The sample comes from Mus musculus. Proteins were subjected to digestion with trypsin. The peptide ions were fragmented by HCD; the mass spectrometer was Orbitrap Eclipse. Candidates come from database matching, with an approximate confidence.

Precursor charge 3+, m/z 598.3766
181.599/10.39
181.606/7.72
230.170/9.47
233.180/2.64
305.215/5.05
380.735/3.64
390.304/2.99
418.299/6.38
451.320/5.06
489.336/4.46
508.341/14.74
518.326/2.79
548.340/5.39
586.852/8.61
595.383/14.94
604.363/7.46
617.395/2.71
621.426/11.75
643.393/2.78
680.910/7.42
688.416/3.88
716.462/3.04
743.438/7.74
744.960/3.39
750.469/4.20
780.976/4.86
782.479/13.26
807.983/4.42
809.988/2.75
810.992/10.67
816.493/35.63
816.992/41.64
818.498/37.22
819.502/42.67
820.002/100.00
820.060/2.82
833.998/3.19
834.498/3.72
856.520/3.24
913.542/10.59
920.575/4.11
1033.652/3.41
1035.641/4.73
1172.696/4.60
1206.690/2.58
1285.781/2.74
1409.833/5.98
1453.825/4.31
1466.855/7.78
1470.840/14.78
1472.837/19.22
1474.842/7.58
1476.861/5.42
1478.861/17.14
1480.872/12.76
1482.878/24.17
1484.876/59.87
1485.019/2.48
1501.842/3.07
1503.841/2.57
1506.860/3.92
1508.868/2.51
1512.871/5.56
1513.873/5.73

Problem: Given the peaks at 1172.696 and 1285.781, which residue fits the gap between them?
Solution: A gap of 113.085 fits leucine or isoleucine (L/I), residue mass 113.084.

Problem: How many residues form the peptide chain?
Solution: A total of 11 residues.

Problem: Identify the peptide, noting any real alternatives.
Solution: [TMTpro]-IADRLGLELGK[TMTpro] (0.99)

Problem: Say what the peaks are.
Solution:
cleaved tag: 305.215
b4++: 380.735
a1: 390.304
b1: 418.299
y1: 451.320
b2: 489.336
y2: 508.341
b8++: 586.852
y8++: 595.383
b3: 604.363
y3: 621.426
b9++: 643.393
y10++: 688.416
b4-NH3: 743.438
y4: 750.469
b5-NH3: 856.520
b6-NH3: 913.542
y6: 920.575
y7: 1033.652
b8: 1172.696
b9: 1285.781